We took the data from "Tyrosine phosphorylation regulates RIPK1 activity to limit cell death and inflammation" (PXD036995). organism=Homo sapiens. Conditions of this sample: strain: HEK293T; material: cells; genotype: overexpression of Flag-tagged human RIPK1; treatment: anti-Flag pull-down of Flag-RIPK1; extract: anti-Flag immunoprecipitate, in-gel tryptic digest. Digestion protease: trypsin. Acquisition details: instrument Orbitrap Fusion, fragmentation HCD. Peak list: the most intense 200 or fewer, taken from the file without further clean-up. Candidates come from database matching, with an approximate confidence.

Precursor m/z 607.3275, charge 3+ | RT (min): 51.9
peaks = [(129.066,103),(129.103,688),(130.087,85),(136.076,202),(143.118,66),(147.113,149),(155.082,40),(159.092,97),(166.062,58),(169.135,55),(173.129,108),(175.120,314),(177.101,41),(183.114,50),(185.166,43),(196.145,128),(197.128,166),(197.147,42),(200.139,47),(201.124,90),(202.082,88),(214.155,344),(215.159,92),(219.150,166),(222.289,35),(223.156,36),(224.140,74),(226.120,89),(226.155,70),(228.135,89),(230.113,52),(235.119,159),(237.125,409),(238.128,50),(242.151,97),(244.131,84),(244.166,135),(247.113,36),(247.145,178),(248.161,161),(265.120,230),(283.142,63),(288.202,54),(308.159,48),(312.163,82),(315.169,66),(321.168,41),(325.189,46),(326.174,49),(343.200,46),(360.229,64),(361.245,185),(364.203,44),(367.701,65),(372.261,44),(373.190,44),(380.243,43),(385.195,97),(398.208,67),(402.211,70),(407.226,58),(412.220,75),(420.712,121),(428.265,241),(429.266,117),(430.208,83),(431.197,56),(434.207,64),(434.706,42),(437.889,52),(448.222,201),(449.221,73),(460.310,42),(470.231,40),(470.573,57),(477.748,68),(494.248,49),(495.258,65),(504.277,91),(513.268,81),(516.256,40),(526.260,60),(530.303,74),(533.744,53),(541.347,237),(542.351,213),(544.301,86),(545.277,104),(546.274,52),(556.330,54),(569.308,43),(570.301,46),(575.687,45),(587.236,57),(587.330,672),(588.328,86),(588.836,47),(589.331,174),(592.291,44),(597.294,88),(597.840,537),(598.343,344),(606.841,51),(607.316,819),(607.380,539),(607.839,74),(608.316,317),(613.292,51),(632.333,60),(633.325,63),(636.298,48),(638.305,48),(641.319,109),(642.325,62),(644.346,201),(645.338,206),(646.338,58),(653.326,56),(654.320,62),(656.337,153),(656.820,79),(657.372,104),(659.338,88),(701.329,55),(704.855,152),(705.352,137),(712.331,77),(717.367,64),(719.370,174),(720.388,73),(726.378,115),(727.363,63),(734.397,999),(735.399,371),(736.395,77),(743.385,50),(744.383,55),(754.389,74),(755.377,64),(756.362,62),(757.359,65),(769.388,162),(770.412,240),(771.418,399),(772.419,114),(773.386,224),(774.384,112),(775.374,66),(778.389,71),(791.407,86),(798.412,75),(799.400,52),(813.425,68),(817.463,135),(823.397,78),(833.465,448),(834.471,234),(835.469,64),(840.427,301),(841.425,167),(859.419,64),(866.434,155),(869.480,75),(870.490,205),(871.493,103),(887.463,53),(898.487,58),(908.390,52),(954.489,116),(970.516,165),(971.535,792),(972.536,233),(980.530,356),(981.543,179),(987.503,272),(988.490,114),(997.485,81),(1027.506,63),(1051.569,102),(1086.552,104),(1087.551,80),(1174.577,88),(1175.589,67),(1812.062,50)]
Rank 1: KDPATQQAFVFGQNLR [0.90]
Mods: none
Chemical formula: C81H126N24O24
Precursor mass error: +12.6 ppm
Explained intensity: 26%
Cleavages seen: 12 of 15
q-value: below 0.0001
From protein: Ran-binding protein 3 (RANBP3, Q9H6Z4)
Location: 252-267
Peak labels: 734.397 is y6 | 587.330 is y5 | 833.465 is y7 | 735.399 is y6 isotope | 980.530 is y8 | 175.120 is y1 | 840.427 is b8 | 987.503 is b9 | 834.471 is y7 isotope | 841.425 is b8 isotope | 769.388 is b7 | 420.712 is b8²⁺ | 641.319 is b6 | 1086.552 is b10 | 1051.569 is y9 | 385.195 is b7²⁺ | 226.120 is b2-H2O | 588.328 is y5 isotope | 244.131 is b2 | 312.163 is b6-H2O²⁺ | 513.268 is b5 | 1087.551 is b10 isotope | 823.397 is b8-NH3 | 412.220 is b4 | 530.303 is y4 | 367.701 is y6²⁺ | 495.258 is b5-H2O | 717.367 is y6-NH3 | 835.469 is y7 2nd isotope | 642.325 is b6 isotope | 526.260 is int. PATQQ | 288.202 is y2 | 494.248 is b9²⁺ | 570.301 is y5-NH3 | 321.168 is b6²⁺